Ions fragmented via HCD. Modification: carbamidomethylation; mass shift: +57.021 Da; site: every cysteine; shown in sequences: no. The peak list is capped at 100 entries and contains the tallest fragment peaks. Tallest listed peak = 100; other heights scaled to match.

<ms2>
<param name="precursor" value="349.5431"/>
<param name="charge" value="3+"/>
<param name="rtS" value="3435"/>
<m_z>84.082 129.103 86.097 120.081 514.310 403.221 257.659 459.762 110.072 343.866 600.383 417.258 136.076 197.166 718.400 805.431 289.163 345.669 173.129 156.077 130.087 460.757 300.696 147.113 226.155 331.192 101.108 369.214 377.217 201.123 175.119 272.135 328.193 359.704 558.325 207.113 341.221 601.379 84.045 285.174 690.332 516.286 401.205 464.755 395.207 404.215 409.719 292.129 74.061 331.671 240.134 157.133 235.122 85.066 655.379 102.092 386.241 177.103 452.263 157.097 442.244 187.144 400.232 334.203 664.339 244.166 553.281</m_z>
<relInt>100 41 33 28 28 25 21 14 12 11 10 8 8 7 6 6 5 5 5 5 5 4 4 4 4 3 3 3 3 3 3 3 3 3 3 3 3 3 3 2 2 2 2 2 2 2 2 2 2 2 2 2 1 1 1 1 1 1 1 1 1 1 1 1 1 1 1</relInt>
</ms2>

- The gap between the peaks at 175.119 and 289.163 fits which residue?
  Taking the difference yields 114.044, in agreement with asparagine (N), residue mass 114.043.

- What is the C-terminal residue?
  Arginine (R).

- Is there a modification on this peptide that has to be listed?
  No reportable modification.

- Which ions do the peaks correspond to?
  175.119 [y1], 289.163 [y2], 417.258 [y3], 514.310 [y4], 257.659 [y4^2], 331.192 [y5^2], 718.400 [y6], 359.704 [y6^2], 805.431 [y7], 403.221 [y7^2], 459.762 [y8^2], 386.241 [b4], 272.135 [y2-17], 400.232 [y3-17], 369.214 [b4-17], 516.286 [b5-17], 101.108 [a1], 343.866 [parent-17^3], 173.129 [internal IS-28], 201.123 [internal IS], 226.155 [internal PK], 292.129 [internal SGF], 84.082 [imm. K-17], 86.097 [imm. L/I], 120.081 [imm. F]

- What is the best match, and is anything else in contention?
  KISGFPKNR
Chance of being right: 0.90
Lower-ranked matches: KLSGFPKNR - 0.10

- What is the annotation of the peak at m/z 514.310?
  m/z 514.310 is identified as y4, representing the last 4 residues (PKNR), charge 1+.

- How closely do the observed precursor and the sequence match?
  Theoretical m/z 349.5417; mass error +4.0 ppm.

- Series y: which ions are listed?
  y1, y2, y3, y4, y5, y6, y7 and y8.

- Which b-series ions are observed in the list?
  b4.